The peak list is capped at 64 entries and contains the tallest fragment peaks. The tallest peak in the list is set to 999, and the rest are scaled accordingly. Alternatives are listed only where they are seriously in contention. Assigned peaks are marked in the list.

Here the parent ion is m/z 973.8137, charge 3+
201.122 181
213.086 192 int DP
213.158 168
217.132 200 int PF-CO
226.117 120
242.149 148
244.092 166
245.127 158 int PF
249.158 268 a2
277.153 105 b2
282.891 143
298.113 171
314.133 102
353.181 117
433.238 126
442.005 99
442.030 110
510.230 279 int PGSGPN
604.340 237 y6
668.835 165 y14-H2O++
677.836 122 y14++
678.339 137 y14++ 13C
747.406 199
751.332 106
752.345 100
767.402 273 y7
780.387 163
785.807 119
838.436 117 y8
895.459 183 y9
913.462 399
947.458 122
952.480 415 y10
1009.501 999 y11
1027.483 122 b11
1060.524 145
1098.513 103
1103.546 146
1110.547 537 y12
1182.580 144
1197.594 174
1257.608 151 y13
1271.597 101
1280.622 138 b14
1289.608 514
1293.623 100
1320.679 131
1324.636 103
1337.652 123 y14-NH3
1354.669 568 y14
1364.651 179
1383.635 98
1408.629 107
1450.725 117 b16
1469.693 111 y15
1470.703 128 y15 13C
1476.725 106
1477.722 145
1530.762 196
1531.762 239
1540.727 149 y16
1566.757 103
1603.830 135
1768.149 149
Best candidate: YIPGSGPNPSGPVGVADPFTGGGAYSSAALR - 90%
Modified residues: none; Monoisotopic mass: 2918.4199 Da; Matched intensity: 50%; Cleavages seen: 14 of 30; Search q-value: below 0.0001; Organism: Sparus aurata; Observed mass: 2918.419 Da; Order taken from the database: Y1-I2, P3-G11, P12-G14, S26-R31

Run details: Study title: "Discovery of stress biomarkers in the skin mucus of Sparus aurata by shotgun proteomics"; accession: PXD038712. The sample material stems from Sparus aurata. Experimental condition: material: skin mucus; treatment: hypoxia. Enzymatic digestion was performed using trypsin. Instrument: Q Exactive.